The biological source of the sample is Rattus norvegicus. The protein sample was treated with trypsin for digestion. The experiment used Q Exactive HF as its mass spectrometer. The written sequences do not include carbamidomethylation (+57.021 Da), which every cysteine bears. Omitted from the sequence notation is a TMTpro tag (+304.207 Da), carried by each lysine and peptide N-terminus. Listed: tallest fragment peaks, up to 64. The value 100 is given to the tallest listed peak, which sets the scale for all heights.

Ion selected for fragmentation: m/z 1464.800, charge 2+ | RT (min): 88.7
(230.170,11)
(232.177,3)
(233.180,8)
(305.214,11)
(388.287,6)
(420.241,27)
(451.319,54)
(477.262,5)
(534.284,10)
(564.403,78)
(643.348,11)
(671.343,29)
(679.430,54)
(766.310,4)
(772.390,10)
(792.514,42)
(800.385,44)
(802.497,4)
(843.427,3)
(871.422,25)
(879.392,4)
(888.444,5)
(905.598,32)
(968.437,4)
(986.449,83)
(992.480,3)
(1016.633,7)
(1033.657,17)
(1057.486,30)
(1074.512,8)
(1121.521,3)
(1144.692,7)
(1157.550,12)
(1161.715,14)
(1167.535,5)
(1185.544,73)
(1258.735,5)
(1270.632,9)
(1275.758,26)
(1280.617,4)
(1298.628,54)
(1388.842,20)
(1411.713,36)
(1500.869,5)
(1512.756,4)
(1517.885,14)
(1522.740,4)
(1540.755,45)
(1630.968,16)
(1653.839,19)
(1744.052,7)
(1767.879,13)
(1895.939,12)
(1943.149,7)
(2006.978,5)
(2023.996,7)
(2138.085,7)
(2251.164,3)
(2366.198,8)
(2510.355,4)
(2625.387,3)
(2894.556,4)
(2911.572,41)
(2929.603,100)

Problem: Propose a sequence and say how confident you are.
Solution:
1. N[Deamidated]GGHEADAQILELNQQLLDLK: secure, 99%

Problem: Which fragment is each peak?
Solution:
  305.214 intact tag
  420.241 b1
  451.319 y1
  477.262 b2
  534.284 b3
  564.403 y2
  643.348 a4
  671.343 b4
  679.430 y3
  772.390 a5
  792.514 y4
  800.385 b5
  843.427 a6
  871.422 b6
  905.598 y5
  968.437 b7-H2O
  986.449 b7
  1016.633 y6-NH3
  1033.657 y6
  1057.486 b8
  1144.692 y7-NH3
  1157.550 a9
  1161.715 y7
  1167.535 b9-H2O
  1185.544 b9
  1258.735 y8-NH3
  1270.632 a10
  1275.758 y8
  1280.617 b10-H2O
  1298.628 b10
  1388.842 y9
  1411.713 b11
  1500.869 y10-NH3
  1512.756 a12
  1517.885 y10
  1522.740 b12-H2O
  1540.755 b12
  1630.968 y11
  1653.839 b13
  1744.052 y12
  1767.879 b14
  1895.939 b15
  1943.149 y14
  2006.978 b16-NH3
  2023.996 b16

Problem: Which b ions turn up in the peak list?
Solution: b1, b2, b3, b4, b5, b6, b7, b8, b9, b10, b11, b12, b13, b14, b15 and b16.

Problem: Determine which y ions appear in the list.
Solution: y1, y2, y3, y4, y5, y6, y7, y8, y9, y10, y11, y12 and y14.

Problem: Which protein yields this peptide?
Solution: Microtubule-associated protein RP/EB family member 3 (Mapre3, Q5XIT1), residues 193 to 213.

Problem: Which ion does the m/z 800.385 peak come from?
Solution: m/z 800.385, ion b5, the first 5 residues (NGGHE), charge 1+.